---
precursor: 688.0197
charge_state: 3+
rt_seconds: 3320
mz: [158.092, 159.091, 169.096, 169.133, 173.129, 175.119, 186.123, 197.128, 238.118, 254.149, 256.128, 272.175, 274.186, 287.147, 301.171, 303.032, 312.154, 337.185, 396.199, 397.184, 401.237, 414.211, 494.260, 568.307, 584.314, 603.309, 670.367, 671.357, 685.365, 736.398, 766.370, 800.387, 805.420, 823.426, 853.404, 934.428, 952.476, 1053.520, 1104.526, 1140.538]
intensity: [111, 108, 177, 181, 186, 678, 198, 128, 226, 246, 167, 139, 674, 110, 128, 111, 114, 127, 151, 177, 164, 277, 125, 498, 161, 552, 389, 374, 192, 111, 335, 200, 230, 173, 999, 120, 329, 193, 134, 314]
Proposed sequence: [Carbamidomethyl]-KEPGVPASVSTVSYGELER 65%; else K[Carbamidomethyl]EPGVPASVSTVSYGELER 20%
Taxon: Homo sapiens | Precursor neutral mass: 2061.037 Da
Ion assignments (best match): 158.09: y1-NH3, 169.10: int. PA, 169.13: int. VP-CO, 175.12: y1, 186.12: b1, 197.13: int. VP, 238.12: int. PAS-H2O, 254.15: int. PGV, 256.13: int. PAS, 568.31: b5, 603.31: y5, 736.40: b7, 766.37: y6, 805.42: b8-H2O, 823.43: b8, 853.40: y7, 952.48: y8, 1053.52: y9

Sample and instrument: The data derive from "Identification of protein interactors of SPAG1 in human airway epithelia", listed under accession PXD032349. The sample was sourced from Homo sapiens. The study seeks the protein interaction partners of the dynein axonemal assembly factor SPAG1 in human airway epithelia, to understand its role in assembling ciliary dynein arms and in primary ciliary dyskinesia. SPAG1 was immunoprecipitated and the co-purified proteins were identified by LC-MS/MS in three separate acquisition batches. Digestion: trypsin. MS instrument: Q Exactive HF | fragmentation: HCD.